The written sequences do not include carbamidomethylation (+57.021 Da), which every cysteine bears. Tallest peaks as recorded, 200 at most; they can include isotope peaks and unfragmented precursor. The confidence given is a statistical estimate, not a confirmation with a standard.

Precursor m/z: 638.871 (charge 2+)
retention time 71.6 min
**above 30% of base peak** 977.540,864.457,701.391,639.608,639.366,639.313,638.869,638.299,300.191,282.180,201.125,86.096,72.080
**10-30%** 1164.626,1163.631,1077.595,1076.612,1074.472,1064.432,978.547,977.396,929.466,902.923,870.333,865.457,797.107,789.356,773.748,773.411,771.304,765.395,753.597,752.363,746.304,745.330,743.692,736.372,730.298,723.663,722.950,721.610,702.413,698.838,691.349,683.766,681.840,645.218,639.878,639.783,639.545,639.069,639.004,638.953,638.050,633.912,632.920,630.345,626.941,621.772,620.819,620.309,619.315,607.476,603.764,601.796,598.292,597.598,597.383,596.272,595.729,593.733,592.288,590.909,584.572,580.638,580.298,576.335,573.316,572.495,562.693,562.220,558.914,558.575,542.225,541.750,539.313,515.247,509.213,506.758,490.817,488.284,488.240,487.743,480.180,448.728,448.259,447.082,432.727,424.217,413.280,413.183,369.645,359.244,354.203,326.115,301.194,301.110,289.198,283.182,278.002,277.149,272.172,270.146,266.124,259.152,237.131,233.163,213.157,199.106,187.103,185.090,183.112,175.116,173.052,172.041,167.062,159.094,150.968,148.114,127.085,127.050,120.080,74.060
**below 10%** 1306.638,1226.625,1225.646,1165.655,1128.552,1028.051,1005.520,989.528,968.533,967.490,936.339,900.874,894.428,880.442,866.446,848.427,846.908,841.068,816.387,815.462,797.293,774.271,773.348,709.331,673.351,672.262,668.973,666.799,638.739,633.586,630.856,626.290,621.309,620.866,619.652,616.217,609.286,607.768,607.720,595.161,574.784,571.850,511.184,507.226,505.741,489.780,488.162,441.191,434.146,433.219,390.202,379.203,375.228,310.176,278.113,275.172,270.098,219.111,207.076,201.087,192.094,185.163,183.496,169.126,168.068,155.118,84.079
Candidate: ISVLYNVEAIR - 0.99
Calculated mass: 1275.7187 Da | Backbone bonds with an ion: 9 of 10 | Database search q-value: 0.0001 | Protein match: ABC transporter permease (dppB, I3R271) | Protein's organism: Haloferax mediterranei | Order taken from the database: N6-V7
Assignments: 175.12 y1, 359.24 y3, 488.28 y4, 701.39 y6, 864.46 y7, 432.73 y7^2, 977.54 y8, 1076.61 y9, 1163.63 y10, 201.13 b2, 300.19 b3, 413.28 b4, 576.34 b5, 989.53 b9, 424.22 y7-17^2, 573.32 y10-18^2, 183.11 b2-18, 282.18 b3-18, 673.35 b6-17, 630.35 precursor-17^2, 638.87 precursor^2, 72.08 V immonium, 86.10 L/I immonium, 283.18 b3-18 isotope, 865.46 y7 isotope, 978.55 y8 isotope, 1164.63 y10 isotope

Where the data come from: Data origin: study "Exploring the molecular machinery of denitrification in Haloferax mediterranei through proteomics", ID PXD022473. Organism(s): Haloferax mediterranei ATCC 33500. The sample: strain: R-4 (ATCC 33500); material: membrane fraction (detergent micelles); genotype: wild type; treatment: anaerobic with 50 mM nitrate (denitrifying); time: 6 days anaerobic incubation; medium: 20% salt water with 0.5% yeast extract; extract: Triton X-100 solubilised membrane proteins; method: reversed-phase peptide LC, positive ESI QTOF, Auto MS/MS. Digestion of the proteins employed trypsin. Peptide fragmentation: CID.